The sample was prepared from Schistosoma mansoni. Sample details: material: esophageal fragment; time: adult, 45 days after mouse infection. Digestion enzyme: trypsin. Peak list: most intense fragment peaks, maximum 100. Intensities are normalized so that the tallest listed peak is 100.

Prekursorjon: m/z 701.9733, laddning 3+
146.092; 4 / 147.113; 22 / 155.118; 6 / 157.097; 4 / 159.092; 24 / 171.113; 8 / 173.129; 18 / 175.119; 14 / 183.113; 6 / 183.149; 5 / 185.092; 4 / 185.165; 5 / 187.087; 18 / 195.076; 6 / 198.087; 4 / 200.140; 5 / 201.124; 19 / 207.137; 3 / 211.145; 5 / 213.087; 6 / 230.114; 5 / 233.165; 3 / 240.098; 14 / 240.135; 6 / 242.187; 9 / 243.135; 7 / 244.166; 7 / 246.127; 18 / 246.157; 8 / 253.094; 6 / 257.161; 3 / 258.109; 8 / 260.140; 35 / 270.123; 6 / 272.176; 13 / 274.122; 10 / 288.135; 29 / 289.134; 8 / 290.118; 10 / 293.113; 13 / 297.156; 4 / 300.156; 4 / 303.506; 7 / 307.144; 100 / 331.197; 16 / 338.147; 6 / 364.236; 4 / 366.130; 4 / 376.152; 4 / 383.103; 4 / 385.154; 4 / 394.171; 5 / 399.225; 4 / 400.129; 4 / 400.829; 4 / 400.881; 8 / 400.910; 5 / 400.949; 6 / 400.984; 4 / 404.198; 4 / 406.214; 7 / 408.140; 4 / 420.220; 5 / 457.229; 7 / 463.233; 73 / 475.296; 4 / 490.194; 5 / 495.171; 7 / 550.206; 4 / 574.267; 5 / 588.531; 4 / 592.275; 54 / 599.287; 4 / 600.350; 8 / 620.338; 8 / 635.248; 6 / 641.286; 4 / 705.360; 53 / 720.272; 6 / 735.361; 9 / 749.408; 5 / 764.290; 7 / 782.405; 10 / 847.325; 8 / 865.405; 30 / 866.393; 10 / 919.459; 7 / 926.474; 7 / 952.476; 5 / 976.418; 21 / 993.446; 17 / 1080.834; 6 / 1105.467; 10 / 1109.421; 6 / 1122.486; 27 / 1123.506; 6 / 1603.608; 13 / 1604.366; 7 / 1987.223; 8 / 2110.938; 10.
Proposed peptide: TWSDYETVEQC[Carbamidomethyl]LEGVC[Carbamidomethyl]K
Probability: 99%
Alternative assignments: none
Chemical formula: C89H134N22O33S2
Precursor error: +2.6 ppm
Bonds covered: 10 of 16
Protein's organism: Schistosoma mansoni
Observed mass: 2102.898 Da
Peaks accounted for:
307.144 y2+
463.233 y4+
592.275 y5+
705.360 y6+
260.140 a2+
288.135 b2+
1122.486 y9+
159.092 W immonium
147.113 y1+
976.418 y8-NH3+
201.124 int TV
246.127 int C[Carbamidomethyl]L-CO
173.129 int TV-CO
993.446 y8+
240.098 int EQ-H2O
293.113 int YE
1105.467 y9-NH3+
274.122 int C[Carbamidomethyl]L
290.118 y2-NH3+
258.109 int EQ
289.134 y2-H2O+
764.290 b6-H2O+
495.171 int SDYE
406.214 y3+
243.135 int LE
270.123 b2-H2O+
183.113 int TV-H2O
635.248 b5-H2O+
574.267 y5-H2O+
230.114 int EQ-CO
490.194 b4+
408.140 int DYE
300.156 int LEG
157.097 int GV
399.225 int LEGV
366.130 int SDY
Looks chimeric with: EHAPSIIFMDEVDSIGSTR (3+, m/z 702.01): y1+ 175.119, b3+ 338.147, y4+ 420.220, y6+ 620.338, y7+ 735.361